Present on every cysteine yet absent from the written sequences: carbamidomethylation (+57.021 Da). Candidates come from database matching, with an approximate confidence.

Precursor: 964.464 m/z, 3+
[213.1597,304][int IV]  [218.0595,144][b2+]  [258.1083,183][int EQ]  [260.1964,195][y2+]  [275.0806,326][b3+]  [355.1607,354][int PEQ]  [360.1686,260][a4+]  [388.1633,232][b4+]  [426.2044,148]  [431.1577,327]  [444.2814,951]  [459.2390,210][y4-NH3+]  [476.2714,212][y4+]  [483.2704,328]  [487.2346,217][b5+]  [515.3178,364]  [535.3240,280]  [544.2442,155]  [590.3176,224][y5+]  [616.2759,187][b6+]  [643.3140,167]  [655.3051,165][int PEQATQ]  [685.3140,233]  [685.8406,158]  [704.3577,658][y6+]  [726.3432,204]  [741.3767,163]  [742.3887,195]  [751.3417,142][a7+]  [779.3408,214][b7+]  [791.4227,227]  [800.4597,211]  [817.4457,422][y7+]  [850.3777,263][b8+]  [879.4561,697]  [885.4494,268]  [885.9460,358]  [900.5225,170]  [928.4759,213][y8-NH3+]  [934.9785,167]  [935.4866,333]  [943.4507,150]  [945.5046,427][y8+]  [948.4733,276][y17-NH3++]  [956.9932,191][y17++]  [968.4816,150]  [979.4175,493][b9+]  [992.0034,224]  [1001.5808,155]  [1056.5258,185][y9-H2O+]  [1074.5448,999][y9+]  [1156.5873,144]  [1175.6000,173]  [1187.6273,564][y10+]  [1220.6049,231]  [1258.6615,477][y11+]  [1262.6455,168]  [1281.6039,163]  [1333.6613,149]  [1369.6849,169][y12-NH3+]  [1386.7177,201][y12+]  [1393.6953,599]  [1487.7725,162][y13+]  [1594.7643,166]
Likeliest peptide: GCGIVEYAEPEQATQAIEQLNNSELK, 99%
Chemical formula: C122H195N33O46S
Monoisotopic mass: 2890.3655 Da
Intensity explained: 52%
Bonds covered: 19 of 25
Protein: RRM domain-containing protein (Esi_0174_0047, D8LGN3)
Organism: Ectocarpus siliculosus
Order taken from the database: G1-C2, P10-A13, S23-E24, L25-K26

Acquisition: Source species: Ectocarpus siliculosus. The sample: strain: Ec32; material: histones from isolated nuclei; extract: acid-extracted histones, SDS-PAGE gel band, protease digest. Enzymatic digestion was performed using trypsin. The peptide ions were fragmented by HCD; the mass spectrometer was Q Exactive HF-X.